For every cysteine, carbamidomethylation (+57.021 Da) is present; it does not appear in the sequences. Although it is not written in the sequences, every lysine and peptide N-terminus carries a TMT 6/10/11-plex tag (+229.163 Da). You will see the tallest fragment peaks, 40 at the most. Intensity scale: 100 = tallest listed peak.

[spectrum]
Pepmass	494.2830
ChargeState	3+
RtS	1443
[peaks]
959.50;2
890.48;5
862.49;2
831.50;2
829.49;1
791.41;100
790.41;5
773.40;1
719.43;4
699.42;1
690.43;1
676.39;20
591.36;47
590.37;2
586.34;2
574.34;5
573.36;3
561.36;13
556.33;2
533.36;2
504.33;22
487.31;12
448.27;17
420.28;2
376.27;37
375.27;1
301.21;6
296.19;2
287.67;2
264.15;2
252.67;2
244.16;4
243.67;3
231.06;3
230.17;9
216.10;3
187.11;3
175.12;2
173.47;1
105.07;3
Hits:
#1 AFLDDVSQK, near certain, 99%
Modifications: only the fixed ones
Backbone bonds with an ion: 8 of 8
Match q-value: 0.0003
Protein match: Fatty acid synthase subunit alpha (CTHT_0037740, G0S866)
Taxon: Chaetomium thermophilum
Fragment annotation: b5 (791.41), y3 (591.36), y1 (376.27), y2 (504.33), b4 (676.39), b2 (448.27), b3 (561.36), y2-NH3 (487.31), tag ion (230.17), b1 (301.21), b6 (890.48), y3-NH3 (574.34), y2-NH3++ (244.16), internal DD (231.06), internal SQ (216.10), internal VS (187.11), y3-H2O (573.36), y3-NH3++ (287.67), b7-H2O (959.50), y3++ (296.19), a6 (862.49), a2 (420.28), a3 (533.36), y2++ (252.67), b5-H2O (773.40), y4 (690.43)

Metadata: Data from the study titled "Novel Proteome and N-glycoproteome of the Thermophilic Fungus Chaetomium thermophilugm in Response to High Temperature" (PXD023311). Source organism: Thermochaetoides thermophila. Recorded for this sample: strain: CGMCC 3.17990; material: mycelium; medium: CCM medium; time: 3 days growth; temperature: 30, 50 and 55 °C mixed in one TMT set; fraction: 18. Protease for the digest: trypsin. Instrument used: Q Exactive Plus. Fragmentation used: HCD.